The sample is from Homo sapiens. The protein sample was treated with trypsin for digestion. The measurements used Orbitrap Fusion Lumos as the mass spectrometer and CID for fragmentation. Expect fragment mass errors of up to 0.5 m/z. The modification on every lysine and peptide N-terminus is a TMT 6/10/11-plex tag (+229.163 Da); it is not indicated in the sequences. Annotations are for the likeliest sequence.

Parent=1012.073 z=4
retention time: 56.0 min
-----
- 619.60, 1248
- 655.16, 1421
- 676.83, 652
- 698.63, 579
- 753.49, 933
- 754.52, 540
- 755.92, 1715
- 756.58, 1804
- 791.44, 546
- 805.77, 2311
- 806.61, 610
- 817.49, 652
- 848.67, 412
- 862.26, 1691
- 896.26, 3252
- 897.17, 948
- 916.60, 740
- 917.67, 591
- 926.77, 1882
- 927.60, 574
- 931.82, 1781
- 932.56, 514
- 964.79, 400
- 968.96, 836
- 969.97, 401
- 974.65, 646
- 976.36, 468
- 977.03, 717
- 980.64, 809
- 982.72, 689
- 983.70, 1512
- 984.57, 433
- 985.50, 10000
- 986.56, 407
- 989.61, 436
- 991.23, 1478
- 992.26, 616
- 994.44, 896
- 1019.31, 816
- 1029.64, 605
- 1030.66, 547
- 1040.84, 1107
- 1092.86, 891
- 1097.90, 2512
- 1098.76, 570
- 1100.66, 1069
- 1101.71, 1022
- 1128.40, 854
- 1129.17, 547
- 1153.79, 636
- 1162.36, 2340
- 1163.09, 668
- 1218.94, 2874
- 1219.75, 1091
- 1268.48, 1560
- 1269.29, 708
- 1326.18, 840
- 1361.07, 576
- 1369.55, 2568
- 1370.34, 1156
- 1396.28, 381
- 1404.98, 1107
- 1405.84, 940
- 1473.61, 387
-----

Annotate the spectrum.
817.49 = y5, 932.56 = y6, 676.83 = y9^2, 896.26 = y13^2, 1040.84 = y16^2, 1097.90 = y17^2, 1162.36 = y18^2, 1218.94 = y19^2, 1268.48 = y20^2, 1326.18 = y21^2, 1369.55 = y22^2, 1404.98 = y23^2, 1473.61 = y24^2, 753.49 = b5, 916.60 = b6, 1029.64 = b7, 1100.66 = b8, 619.60 = b9^2, 655.16 = b10^2, 698.63 = b11^2, 755.92 = b12^2, 805.77 = b13^2, 862.26 = b14^2, 926.77 = b15^2, 983.70 = b16^2, 1019.31 = b17^2, 1092.86 = b18^2, 1128.40 = b19^2, 754.52 = b5 iso1

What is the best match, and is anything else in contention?
LLALIYLAHASDVLENAFAPLLDEQYDLATKR (prob. 0.99)

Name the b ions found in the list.
b5, b6, b7, b8, b9, b10, b11, b12, b13, b14, b15, b16, b17, b18 and b19.

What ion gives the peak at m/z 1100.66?
The signal at m/z 1100.66 is annotated b8: the first 8 residues (LLALIYLA), charge 1+.

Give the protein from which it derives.
Golgi phosphoprotein 3 (GOLPH3, Q9H4A6), residues 236 to 267.